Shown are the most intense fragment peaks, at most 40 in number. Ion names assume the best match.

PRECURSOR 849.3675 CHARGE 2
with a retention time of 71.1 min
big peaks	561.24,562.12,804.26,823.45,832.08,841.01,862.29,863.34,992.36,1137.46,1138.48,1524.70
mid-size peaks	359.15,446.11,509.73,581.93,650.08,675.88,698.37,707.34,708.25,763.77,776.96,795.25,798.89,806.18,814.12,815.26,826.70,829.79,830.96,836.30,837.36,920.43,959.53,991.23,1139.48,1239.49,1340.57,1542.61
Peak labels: 707.34 is y6, 836.30 is y7, 1137.46 is y9, 359.15 is b1, 446.11 is b2, 561.24 is b3, 862.29 is b5, 562.12 is b3 iso1
Interpretation: [TMT6plex]-ESDWDESC[Carbamidomethyl]LGDR, probability 0.90
Chemical formula: C66[13C]4H105N18[15N]O28S; Calculated mass: 1696.7202 Da; Precursor error: +0.2 ppm; Intensity explained: 26%; Bonds covered: 5 of 11; Neutral mass: 1696.720 Da; Residues whose order the peaks leave open: W4-D5, S7-R12

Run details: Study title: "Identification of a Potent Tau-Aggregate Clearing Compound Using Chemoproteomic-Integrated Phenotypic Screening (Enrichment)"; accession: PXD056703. Organism(s): Homo sapiens. Experimental condition: strain: SH-SY5Y; material: cell lysate; extract: streptavidin enrichment of probe-labelled proteins. Proteins were cut into peptides with trypsin. Peptides were fragmented with CID and the spectra were recorded on Orbitrap Fusion Lumos. The fragment scans are low resolution (about ±0.5 m/z).